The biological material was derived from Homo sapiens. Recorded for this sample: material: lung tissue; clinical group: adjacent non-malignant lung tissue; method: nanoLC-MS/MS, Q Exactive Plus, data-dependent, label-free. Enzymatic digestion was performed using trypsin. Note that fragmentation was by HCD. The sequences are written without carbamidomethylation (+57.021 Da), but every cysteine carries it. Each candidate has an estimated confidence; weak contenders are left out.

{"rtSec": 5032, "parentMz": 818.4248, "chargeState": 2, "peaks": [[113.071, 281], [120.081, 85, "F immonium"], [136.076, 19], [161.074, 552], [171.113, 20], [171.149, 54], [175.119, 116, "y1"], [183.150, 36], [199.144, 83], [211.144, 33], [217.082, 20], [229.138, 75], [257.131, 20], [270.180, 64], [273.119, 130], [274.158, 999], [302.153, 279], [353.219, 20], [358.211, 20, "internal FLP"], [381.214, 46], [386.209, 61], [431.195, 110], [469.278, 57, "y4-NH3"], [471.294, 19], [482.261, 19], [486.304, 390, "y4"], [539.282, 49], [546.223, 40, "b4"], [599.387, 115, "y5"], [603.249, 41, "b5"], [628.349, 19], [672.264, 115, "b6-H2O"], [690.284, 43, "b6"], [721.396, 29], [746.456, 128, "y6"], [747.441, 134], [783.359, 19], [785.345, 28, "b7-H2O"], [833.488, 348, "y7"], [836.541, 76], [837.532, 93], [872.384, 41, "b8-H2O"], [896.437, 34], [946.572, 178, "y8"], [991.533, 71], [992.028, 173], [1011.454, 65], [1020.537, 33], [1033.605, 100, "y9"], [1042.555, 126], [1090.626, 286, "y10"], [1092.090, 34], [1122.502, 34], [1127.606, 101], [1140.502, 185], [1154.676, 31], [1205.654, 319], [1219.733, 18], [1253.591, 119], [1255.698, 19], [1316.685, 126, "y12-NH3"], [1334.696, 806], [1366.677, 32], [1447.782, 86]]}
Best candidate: [+42.0106]-M[+15.9949]IENGSLSFLPTLR (confidence 0.99)
Modified residues: acetylation on the N-terminus and oxidation on M1
Elemental formula: C72H118N18O23S
Precursor error: +0.8 ppm
Backbone bonds with an ion: 8 of 13
Source protein: Biglycan (BGN, P21810)
Protein's organism: Homo sapiens
Precursor neutral mass: 1634.835 Da